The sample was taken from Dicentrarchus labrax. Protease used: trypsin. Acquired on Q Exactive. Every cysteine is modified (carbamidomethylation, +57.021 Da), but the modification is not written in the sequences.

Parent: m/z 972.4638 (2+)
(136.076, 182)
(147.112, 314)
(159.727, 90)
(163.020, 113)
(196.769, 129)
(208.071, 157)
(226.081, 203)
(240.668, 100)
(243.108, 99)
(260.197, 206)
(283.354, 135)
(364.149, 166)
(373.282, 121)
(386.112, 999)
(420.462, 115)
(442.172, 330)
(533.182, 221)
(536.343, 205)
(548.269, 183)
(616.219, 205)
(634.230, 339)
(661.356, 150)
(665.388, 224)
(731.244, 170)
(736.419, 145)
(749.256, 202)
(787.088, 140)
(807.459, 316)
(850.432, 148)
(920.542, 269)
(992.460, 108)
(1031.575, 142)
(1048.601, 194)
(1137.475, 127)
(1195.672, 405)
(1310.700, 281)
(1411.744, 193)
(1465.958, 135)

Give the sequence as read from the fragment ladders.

The 2+ precursor ion, m/z 972.4638, has neutral mass 1942.913 Da.

Stepping through the y ions from the C-terminus, beginning from water plus a proton (19.018):
y1 147.112: +128.094 = K
y2 260.197: +113.085 = L/I
y3 373.282: +113.085 = L/I
y4 536.343: +163.061 = Y
y5 665.388: +129.045 = E
y6 736.419: +71.031 = A
y7 807.459: +71.040 = A
y8 920.542: +113.083 = L/I
y9 1048.601: +128.059 = Q
y10 1195.672: +147.071 = F
y11 1310.700: +115.028 = D
y12 1411.744: +101.044 = T
From the last y ion to the whole peptide (MH+): 532.18 = a gap (residues unknown)

b ladder (N-terminus first), start = proton (1.007):
b? 226.081: +225.074 = a gap (residues unknown)
b? 386.112: +160.031 = C(+57.02)
b? 533.182: +147.070 = F
b? 634.230: +101.048 = T
b? 749.256: +115.026 = D
b? 1137.475: +388.219 = a gap (residues unknown)

Reading, N- to C-terminus: <gap 225.074>CFTDFQLAAEYLLK (unresolved stretches are given as masses). Each L may be isoleucine.

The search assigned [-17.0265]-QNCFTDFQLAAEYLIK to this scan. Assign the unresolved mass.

225.074 = [-17.0265]-QN (calculated 225.075)
The whole peptide comes to 1942.914 Da, against 1942.913 measured.

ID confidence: 0.99
Matched peaks:
* 147.112 = y1
* 260.197 = y2
* 373.282 = y3
* 536.343 = y4
* 665.388 = y5
* 736.419 = y6
* 807.459 = y7
* 920.542 = y8
* 1048.601 = y9
* 1195.672 = y10
* 1310.700 = y11
* 1411.744 = y12
* 226.081 = b2
* 386.112 = b3
* 533.182 = b4
* 634.230 = b5
* 749.256 = b6
* 1137.475 = b9
* 1031.575 = y9-NH3
* 208.071 = b2-H2O
* 616.219 = b5-H2O
* 731.244 = b6-H2O
* 364.149 = internal FTD
* 136.076 = imm Y